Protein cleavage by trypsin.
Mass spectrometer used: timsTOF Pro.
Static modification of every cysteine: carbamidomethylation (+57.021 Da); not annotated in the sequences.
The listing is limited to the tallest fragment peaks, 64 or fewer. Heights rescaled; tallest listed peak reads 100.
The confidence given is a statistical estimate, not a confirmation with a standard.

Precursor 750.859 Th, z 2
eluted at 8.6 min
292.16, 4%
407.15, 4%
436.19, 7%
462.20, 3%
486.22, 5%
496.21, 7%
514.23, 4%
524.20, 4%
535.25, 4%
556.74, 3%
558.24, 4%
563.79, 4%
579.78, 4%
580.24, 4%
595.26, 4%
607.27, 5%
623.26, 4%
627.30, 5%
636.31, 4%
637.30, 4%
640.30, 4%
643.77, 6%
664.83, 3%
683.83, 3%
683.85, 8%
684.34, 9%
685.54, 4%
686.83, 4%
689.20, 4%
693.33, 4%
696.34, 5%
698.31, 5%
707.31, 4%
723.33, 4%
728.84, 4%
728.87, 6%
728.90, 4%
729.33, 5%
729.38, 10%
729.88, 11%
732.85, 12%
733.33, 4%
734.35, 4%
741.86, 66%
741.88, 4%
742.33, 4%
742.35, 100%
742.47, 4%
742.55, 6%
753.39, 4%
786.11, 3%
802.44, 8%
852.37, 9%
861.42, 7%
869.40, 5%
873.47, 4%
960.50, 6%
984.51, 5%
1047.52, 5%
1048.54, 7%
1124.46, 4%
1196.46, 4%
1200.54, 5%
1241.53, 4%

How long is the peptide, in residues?
The peptide has 13 residues.

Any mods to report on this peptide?
No, none.

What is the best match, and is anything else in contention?
1. QTSHSVTQNEELK - 99%

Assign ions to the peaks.
b4-H2O 436.19; b5-NH3 524.20; b10++ 556.74; y11-H2O++ 627.30; y11++ 636.31; b6 640.30; y12++ 686.83; b7-H2O 723.33; precursor-H2O++ 741.86; precursor-NH3++ 742.35; b8-NH3 852.37; y7 861.42; b8 869.40; y8 960.50; y9 1047.52; b11 1241.53

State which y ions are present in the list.
y7, y8, y9, y11 and y12.

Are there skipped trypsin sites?
Count: 0.

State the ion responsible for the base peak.
m/z 742.35 corresponds to precursor-NH3++, i.e. the whole peptide after loss of ammonia.

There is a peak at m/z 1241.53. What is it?
Ion: b11. m/z: 1241.53. Corresponds to the first 11 residues (QTSHSVTQNEE), charge 1+.